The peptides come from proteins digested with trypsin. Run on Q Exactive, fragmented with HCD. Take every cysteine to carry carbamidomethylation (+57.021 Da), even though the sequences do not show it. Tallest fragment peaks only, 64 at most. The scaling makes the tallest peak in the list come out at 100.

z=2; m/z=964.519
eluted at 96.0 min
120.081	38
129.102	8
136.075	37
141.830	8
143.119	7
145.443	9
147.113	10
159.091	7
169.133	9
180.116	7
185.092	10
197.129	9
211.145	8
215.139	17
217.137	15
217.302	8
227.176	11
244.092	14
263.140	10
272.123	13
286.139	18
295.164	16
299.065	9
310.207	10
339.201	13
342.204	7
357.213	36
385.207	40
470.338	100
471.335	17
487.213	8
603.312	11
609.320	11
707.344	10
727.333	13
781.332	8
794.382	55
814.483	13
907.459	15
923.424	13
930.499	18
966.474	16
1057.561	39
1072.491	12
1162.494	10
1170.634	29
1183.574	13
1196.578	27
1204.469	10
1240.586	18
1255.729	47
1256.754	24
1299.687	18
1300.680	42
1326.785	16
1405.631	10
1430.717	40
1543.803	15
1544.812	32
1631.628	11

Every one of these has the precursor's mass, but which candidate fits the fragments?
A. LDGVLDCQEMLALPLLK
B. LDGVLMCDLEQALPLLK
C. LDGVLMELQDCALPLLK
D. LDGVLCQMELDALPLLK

(C)

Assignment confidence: 99%
Ion assignments:
470.338,y4
1430.717,y12
385.207,b4
1057.561,y9
357.213,a4
1170.634,y10
1299.687,y11
286.139,b3
1543.803,y13
814.483,y7
272.123,int DGV
707.344,y12-NH3(2+)
147.113,y1
129.102,y1-H2O